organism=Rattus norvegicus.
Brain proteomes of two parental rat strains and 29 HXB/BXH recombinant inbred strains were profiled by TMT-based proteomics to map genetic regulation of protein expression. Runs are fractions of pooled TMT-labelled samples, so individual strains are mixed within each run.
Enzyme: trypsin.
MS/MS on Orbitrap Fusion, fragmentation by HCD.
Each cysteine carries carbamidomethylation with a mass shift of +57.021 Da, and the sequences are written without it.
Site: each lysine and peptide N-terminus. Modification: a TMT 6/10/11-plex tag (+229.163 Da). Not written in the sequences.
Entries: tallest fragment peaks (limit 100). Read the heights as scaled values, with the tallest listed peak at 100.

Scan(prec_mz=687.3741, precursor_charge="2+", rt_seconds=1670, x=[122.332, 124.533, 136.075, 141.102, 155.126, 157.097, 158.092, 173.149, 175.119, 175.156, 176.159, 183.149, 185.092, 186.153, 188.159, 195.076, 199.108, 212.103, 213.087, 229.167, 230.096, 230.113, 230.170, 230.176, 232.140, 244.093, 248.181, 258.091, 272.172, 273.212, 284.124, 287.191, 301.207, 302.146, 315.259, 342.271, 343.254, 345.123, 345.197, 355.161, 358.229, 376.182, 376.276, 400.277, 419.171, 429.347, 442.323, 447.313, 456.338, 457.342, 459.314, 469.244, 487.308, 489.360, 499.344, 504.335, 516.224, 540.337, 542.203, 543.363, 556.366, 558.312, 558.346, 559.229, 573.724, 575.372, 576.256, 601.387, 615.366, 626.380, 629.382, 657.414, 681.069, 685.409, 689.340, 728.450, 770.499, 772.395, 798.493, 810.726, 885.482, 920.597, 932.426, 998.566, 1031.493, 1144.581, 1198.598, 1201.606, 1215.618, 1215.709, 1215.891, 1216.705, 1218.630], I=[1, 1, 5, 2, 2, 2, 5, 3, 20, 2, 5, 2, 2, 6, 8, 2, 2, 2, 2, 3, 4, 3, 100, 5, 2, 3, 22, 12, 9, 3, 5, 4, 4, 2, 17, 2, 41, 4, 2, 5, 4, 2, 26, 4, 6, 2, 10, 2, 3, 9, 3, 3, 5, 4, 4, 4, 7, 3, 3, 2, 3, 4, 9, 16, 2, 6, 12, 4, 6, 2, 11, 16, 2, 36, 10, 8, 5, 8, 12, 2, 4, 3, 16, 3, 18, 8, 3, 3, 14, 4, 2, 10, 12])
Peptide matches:
- LVGGEIPCSGR	near certain, 99%
Theoretical neutral mass: 1372.7336 Da | Backbone bonds with an ion: 8 of 10 | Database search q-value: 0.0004 | From protein: Scavenger receptor cysteine-rich type 1 protein M130 (Cd163, A0A0G2JVY2) | Location: 481-491 | Observed mass: 1372.734 Da
Fragment annotation: 158.092 is y(1)-NH3, 175.119 is y(1), 230.170 is cleaved tag, 232.140 is y(2), 244.093 is GGE internal, 302.146 is y(3)-NH3, 315.259 is a(1), 343.254 is b(1), 345.123 is PCS internal, 442.323 is b(2), 499.344 is b(3), 556.366 is b(4), 559.229 is y(5)-NH3, 576.256 is y(5), 657.414 is a(5), 685.409 is b(5), 689.340 is y(6), 770.499 is a(6), 798.493 is b(6), 932.426 is y(9), 1031.493 is y(10)